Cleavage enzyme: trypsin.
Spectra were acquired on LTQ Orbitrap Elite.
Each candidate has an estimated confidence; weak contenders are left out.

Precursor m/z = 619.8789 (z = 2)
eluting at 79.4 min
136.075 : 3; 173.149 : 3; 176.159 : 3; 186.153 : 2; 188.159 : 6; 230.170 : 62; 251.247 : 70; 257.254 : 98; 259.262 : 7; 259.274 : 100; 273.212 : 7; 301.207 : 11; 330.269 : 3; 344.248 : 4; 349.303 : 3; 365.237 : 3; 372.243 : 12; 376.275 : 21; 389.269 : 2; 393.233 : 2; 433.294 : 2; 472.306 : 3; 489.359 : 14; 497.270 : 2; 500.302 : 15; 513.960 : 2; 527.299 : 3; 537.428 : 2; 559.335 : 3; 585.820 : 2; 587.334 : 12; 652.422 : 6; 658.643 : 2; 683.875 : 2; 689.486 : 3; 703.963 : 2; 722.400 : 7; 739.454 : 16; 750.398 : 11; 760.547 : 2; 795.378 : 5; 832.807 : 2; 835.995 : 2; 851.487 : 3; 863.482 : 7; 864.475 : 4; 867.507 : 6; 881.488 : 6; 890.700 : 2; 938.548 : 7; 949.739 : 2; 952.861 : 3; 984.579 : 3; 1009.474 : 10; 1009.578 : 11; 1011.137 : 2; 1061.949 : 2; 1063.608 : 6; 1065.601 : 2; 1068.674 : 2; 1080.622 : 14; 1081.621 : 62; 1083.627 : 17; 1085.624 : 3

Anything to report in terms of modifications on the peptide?
Yes. What should be reported: a TMT 6/10/11-plex tag on the N-terminus and a TMT 6/10/11-plex tag on K7.

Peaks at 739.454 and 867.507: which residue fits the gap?
The observed gap, 128.053, agrees with the residue mass of glutamine (Q), 128.059.

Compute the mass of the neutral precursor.
A neutral mass of 1237.743 Da follows from (m/z − 1.00728) × 2.

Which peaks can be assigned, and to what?
imm. Y: 136.08
cleaved tag: 230.17
a1: 273.21
b1: 301.21
a2: 344.25
b2: 372.24
y1: 376.28
a3: 472.31
y2: 489.36
b3: 500.30
a4: 559.34
b4: 587.33
y3: 652.42
a5: 722.40
y4: 739.45
b5: 750.40
b6: 863.48
y5: 867.51
y6: 938.55

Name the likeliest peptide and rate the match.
{"(tmt)-AAQSYLK(tmt)": "99%"}

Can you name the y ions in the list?
y1, y2, y3, y4, y5 and y6.